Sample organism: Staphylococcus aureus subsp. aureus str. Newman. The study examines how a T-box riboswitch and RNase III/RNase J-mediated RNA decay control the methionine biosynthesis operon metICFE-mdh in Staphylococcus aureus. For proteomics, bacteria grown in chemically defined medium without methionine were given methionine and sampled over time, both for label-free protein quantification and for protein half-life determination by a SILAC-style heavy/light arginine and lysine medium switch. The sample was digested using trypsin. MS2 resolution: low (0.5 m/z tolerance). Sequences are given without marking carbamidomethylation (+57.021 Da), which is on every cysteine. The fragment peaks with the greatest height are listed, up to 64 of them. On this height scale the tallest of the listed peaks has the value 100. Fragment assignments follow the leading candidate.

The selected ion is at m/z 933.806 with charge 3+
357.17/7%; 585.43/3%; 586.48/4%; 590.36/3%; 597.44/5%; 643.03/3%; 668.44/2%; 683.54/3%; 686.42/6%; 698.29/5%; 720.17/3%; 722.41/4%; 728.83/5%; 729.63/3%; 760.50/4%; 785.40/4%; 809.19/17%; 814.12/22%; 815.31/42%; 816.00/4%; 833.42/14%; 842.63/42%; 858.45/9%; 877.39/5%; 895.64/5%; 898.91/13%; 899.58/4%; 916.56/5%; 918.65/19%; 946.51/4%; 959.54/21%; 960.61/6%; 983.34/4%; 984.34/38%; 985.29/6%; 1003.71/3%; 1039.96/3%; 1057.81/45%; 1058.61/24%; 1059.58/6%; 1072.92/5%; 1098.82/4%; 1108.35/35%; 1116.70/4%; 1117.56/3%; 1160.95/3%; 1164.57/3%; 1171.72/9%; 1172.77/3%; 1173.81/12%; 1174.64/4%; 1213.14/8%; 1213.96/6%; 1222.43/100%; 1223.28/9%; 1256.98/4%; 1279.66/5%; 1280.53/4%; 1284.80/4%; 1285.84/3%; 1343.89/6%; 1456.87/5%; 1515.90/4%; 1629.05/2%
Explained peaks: 597.44 = y5, 858.45 = y7 +CT, 959.54 = y8 +T, 1058.61 = y9 +V, 1171.72 = y10 +I, 586.48 = y10++, 1284.80 = y11 +L, 643.03 = y11++, 1456.87 = y13 +GD, 814.12 = y15++ +GI, 842.63 = y16++ +G, 898.91 = y17++ +L, 984.34 = y19++ +LG, 1057.81 = y20++ +F, 1108.35 = y21++ +T, 1222.43 = y23++ +PM, 1279.66 = y24++ +D, 357.17 = b4, 585.43 = b6 +PM, 686.42 = b7 +T, 833.42 = b8 +F, 946.51 = b9 +L, 1003.71 = b10 +G, 1116.70 = b11 +L, 1515.90 = b16, 1629.05 = b17 +L, 809.19 = y23-H2O+++, 668.44 = b7-H2O, 815.31 = b17++ or y23+++, 918.65 = y18-H2O++ or a9, 1173.81 = y22++ or b12, 960.61 = y8 iso1, 1059.58 = y9 iso1, 1117.56 = b11 iso1, 1172.77 = y10 iso1, 1285.84 = y11 iso1
Suggested sequence: LGADPMTFLGLGGIGDLIVTCTSTHSR[+10.0083]
Confidence in the match: almost certain
Elemental formula: C114[13C]6H197N29[15N]4O39S2 | Calculated mass: 2798.3971 Da | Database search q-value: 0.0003 | Order not fixed by the main ion series: L1-A3, P5-M6, G13-I14, G15-D16, C21-T22, S23-R27